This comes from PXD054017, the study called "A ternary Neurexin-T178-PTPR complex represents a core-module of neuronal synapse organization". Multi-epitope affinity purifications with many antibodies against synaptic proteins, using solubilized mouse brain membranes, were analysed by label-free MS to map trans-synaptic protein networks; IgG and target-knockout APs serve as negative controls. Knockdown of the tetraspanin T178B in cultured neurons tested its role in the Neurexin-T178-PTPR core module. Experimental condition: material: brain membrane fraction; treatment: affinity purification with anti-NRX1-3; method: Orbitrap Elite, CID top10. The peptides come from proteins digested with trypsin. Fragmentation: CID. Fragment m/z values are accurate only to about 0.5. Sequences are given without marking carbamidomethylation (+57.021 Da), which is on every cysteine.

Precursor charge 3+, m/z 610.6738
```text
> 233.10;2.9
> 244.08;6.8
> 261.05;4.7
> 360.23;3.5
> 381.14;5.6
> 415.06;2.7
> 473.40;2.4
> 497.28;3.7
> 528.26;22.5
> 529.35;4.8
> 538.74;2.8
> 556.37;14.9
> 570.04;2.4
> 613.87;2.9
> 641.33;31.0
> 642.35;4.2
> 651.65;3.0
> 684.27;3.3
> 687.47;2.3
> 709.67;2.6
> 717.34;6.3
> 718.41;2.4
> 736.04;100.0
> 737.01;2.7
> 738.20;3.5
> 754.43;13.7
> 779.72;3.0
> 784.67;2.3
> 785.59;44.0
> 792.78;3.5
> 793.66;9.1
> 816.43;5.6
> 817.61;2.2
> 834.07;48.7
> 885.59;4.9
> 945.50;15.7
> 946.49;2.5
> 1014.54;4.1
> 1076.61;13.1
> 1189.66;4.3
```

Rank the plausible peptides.
YPVPFLVEMLLFHPK 0.99

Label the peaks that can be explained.
mz,ion
736.04,y12^2
834.07,y14^2
785.59,y13^2
641.33,y5
528.26,y4
945.50,b8
556.37,y14^3
754.43,y6
1076.61,b9
793.66,b13^2
244.08,y2
717.34,b6
381.14,y3
816.43,b7
885.59,y7
529.35,y4 13C
261.05,b2
1189.66,b10
642.35,y5 13C
1014.54,y8
360.23,b3
613.87,y10^2
233.10,a2
538.74,b9^2
946.49,b8 13C
473.40,b8^2
718.41,b6 13C
687.47,y11^2
817.61,b7 13C

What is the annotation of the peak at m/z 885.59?
m/z 885.59: y7, the last 7 residues (MLLFHPK), charge 1+.

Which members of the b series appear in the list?
b2, b3, b6, b7, b8, b9, b10 and b13.